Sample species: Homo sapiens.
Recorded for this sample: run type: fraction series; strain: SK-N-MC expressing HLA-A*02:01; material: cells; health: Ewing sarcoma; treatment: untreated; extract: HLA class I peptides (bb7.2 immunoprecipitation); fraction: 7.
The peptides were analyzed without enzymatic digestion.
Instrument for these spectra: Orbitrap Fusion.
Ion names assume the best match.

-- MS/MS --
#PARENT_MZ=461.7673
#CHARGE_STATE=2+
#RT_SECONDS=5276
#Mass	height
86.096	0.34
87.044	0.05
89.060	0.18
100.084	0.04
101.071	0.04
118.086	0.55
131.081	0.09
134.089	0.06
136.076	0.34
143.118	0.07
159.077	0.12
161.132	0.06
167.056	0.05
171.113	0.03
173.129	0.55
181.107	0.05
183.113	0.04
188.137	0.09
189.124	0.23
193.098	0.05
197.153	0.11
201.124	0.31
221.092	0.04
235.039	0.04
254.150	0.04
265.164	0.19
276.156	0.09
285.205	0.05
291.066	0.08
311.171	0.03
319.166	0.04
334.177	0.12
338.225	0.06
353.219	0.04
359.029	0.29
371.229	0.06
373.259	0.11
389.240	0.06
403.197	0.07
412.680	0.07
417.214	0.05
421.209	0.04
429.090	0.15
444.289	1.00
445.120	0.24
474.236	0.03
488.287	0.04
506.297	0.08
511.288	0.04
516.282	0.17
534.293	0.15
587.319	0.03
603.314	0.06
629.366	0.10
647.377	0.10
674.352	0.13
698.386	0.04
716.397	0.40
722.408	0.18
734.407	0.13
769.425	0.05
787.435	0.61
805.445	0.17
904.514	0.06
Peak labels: {"y1": 118.086, "y2": 189.124, "y3": 276.156, "y4": 389.240, "y7": 722.408, "b2": 201.124, "b4": 371.229, "b5": 534.293, "b6": 647.377, "b7": 734.407, "b8": 805.445, "y2-H2O": 171.113, "b2-H2O": 183.113, "b4-H2O": 353.219, "b5-H2O": 516.282, "b6-H2O": 629.366, "b7-H2O": 716.397, "b8-H2O": 787.435, "a2": 173.129, "a5": 506.297, "internal-SA-CO": 131.081, "internal-SA": 159.077, "internal-GY-CO": 193.098, "internal-GY": 221.092, "internal-LGY": 334.177, "internal-GYIS": 421.209, "imm(L/I)": 86.096, "imm(Y)": 136.076}
Plausible peptides:
1. TVLGYISAV - 99%
Modified residues: none
Elemental formula: C43H71N9O13
Mass error: +3.2 ppm
Cleavages seen: 6 of 8
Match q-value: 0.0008
Protein: HEAT repeat-containing protein 1 (HEATR1, Q9H583)
Position in protein: 1553-1561
Residues the ladder does not order: T1-V2, L3-G4